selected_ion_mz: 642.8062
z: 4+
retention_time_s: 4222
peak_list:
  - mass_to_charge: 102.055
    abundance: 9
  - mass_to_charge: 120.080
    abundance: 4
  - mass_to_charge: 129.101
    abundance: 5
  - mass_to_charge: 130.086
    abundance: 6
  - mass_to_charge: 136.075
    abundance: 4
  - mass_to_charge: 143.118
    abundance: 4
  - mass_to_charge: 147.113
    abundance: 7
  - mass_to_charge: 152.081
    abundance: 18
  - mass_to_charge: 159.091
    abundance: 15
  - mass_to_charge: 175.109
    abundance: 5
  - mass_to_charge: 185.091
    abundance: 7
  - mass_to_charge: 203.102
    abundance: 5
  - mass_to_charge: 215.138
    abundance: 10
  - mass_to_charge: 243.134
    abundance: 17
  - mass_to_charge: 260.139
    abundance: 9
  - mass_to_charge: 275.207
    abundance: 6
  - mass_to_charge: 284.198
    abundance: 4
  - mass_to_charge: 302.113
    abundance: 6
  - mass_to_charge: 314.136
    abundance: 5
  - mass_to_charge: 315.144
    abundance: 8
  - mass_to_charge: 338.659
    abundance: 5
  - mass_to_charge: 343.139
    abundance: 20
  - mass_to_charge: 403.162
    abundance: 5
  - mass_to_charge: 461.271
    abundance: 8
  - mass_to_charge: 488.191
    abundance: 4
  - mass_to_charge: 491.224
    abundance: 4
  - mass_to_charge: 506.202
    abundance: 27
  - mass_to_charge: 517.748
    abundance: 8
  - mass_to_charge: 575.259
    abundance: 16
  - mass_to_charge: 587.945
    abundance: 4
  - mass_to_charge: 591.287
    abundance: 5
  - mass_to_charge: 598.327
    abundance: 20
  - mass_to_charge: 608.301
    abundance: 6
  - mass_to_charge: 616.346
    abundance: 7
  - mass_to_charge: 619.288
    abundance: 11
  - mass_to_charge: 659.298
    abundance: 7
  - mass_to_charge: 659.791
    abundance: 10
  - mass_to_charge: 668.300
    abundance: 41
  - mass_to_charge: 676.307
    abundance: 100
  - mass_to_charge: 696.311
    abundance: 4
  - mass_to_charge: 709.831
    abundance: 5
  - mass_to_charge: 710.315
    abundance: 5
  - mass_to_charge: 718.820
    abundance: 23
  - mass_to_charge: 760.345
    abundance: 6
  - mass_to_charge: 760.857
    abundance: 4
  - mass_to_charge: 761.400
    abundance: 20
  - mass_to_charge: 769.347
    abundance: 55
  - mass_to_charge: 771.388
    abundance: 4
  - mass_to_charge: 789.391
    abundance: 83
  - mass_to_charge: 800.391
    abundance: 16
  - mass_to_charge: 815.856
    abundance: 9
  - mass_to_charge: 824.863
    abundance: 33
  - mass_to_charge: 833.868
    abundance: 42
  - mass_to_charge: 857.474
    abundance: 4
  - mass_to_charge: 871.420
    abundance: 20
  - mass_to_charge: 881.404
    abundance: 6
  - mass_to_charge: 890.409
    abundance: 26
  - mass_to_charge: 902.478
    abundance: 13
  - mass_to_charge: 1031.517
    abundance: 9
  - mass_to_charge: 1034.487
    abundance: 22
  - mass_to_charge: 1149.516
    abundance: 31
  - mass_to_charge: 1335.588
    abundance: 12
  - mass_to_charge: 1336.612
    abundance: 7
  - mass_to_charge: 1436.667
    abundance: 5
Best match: (ac)-HYYIGIIETTWDYASDHGEKK
Est. probability: 0.99
Formula: C118H166N28O37 | Calculated monoisotopic mass: 2567.1969 Da | Mass error: -0.5 ppm | Backbone bonds with an ion: 17 of 20 | Protein match: Ceruloplasmin (CP, P00450) | Organism: Homo sapiens | Neutral mass: 2567.196 Da
What each peak is:
Imm-E: 102.055
y(1)-H2O+: 129.101
y(1)-NH3+: 130.086
Imm-Y: 136.075
y(1)+: 147.113
a(1)+: 152.081
Imm-W: 159.091
TT-CO internal: 175.109
TT-H2O internal: 185.091
TT internal: 203.102
IE-CO internal: 215.138
IE internal: 243.134
y(2)+: 275.207
IGI internal: 284.198
WD internal: 302.113
a(2)+: 315.144
b(5)++: 338.659
b(2)+: 343.139
TWD internal: 403.162
y(4)+: 461.271
b(3)-H2O+: 488.191
b(3)+: 506.202
y(9)++: 517.748
y(10)++: 575.259
a(4)+: 591.287
y(5)+: 598.327
b(10)-H2O++: 608.301
b(4)+: 619.288
y(11)-H2O++: 659.298
y(11)-NH3++: 659.791
y(11)++: 668.300
b(5)+: 676.307
y(12)-NH3++: 710.315
y(12)++: 718.820
y(13)-H2O++: 760.345
a(6)+: 761.400
y(13)++: 769.347
b(6)-H2O+: 771.388
b(6)+: 789.391
y(7)+: 800.391
y(14)-H2O++: 824.863
y(14)++: 833.868
y(8)+: 871.420
y(15)-H2O++: 881.404
y(15)++: 890.409
b(7)+: 902.478
b(8)+: 1031.517
y(9)+: 1034.487
y(10)+: 1149.516
y(11)+: 1335.588

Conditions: Material from Homo sapiens was analysed. Proteins were subjected to digestion with trypsin. Method used for fragmentation: HCD.